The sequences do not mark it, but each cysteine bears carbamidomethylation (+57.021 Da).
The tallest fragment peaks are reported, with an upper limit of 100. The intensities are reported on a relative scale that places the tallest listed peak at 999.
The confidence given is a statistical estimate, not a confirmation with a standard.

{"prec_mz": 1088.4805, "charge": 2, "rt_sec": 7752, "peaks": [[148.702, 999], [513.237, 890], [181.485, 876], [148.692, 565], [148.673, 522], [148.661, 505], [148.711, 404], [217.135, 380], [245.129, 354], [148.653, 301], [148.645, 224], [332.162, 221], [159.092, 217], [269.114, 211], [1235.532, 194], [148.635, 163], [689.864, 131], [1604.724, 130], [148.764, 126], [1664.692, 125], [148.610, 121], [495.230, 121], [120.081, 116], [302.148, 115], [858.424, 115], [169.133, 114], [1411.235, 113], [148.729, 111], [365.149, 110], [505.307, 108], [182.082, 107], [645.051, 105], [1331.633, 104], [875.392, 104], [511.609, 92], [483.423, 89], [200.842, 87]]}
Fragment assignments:
120.081 immonium F
159.092 immonium W
182.082 y1
269.114 y2
495.230 y4-H2O
513.237 y4
1235.532 b11
Proposed peptide: IGWSLDSCSTQLGEEPFSY - 0.60; else other - 0.40
Measured neutral mass: 2174.946 Da

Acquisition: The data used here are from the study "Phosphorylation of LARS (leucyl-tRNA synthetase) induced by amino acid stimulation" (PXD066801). The sample material stems from Homo sapiens. The sample: strain: HEK293T; material: cells; genotype: overexpression of FLAG-tagged LARS; extract: anti-FLAG affinity purification, in-gel digest of LARS band. Peptides were produced with trypsin as the protease. Note that the instrument was Orbitrap Eclipse.